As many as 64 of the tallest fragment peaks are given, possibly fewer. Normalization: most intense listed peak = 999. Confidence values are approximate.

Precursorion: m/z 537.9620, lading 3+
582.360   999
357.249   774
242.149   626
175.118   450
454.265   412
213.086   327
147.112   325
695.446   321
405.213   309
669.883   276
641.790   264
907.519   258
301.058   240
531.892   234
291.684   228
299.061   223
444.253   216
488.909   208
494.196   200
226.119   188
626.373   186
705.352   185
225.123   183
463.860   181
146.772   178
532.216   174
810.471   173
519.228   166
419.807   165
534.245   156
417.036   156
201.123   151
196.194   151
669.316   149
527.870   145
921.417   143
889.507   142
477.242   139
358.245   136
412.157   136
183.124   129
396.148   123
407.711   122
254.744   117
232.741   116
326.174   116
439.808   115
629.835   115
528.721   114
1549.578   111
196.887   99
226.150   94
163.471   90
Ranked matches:
1) IQYVSNPDLPQPLK	99%
Modified residues: none | Molecular formula: C74H118N18O22 | Calculated monoisotopic mass: 1610.8668 Da | Explained intensity: 46% | Backbone bonds with an ion: 8 of 13 | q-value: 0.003 | Measured neutral mass: 1610.864 Da | Termini: one end was not made by the enzyme | Order taken from the database: I1-Q2, V4-N6, P10-Q11, P12-L13
What each peak is:
* 582.36 = y5
* 357.25 = y3
* 242.15 = b2
* 454.27 = y8++
* 213.09 = internal PD
* 147.11 = y1
* 695.45 = y6
* 405.21 = b3
* 907.52 = y8
* 291.68 = y5++
* 226.12 = internal PQ
* 705.35 = b6
* 225.12 = b2-NH3
* 810.47 = y7
* 889.51 = y8-H2O

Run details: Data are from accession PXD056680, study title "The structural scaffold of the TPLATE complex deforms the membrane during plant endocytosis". Sample organism: Arabidopsis thaliana. The protease here was trypsin.